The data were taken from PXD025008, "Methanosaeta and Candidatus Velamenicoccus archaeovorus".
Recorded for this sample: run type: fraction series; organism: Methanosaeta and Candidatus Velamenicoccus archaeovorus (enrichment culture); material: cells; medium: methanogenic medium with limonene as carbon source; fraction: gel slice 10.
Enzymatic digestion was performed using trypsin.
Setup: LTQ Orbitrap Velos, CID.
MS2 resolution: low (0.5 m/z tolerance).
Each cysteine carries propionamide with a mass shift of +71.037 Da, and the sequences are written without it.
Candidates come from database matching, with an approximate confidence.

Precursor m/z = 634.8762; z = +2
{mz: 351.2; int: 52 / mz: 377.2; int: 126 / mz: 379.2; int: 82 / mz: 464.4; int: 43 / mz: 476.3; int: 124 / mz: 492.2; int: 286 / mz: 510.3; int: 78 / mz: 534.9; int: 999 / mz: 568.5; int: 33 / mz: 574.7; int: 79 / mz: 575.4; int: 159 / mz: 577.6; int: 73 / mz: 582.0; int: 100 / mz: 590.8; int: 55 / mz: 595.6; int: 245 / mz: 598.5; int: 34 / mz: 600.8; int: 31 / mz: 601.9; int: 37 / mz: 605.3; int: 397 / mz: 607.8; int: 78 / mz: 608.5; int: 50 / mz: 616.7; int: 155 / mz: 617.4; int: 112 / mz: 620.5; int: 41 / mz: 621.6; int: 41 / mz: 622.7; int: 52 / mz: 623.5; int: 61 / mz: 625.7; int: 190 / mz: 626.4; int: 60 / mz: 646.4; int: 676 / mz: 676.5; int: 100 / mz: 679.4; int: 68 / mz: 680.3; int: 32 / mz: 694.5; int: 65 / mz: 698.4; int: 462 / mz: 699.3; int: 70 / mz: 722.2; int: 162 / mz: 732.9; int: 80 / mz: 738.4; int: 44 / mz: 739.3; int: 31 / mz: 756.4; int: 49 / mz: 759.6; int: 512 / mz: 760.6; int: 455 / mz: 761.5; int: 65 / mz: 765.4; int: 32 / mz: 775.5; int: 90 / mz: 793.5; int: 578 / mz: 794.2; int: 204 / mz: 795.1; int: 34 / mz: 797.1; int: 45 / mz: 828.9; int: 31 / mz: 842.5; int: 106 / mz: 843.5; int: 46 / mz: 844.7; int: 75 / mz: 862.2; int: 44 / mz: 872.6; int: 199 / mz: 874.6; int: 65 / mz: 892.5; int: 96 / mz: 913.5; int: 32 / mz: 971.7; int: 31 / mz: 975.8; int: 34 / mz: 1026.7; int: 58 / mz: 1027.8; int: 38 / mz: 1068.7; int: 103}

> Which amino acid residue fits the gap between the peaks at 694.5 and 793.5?
The separation is 99.0, consistent with valine (V) at residue mass 99.1.

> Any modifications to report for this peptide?
No modification to report.

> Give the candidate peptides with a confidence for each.
EAPVIIAVVTEK
Estimated probability: 99%

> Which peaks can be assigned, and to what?
534.9  y10^2
646.4  y6
793.5  b8
759.6  y7
605.3  b6-18
492.2  b5-18
872.6  y8
625.7  precursor-18^2
575.4  y5
377.2  y3
476.3  y4
1068.7  y10
676.5  b7-18
892.5  b9
775.5  b8-18
379.2  b4-18
510.3  b5
874.6  b9-18
694.5  b7
623.5  b6
971.7  y9

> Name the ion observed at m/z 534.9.
The signal at m/z 534.9 is annotated y10^2: the last 10 residues (PVIIAVVTEK), charge 2+.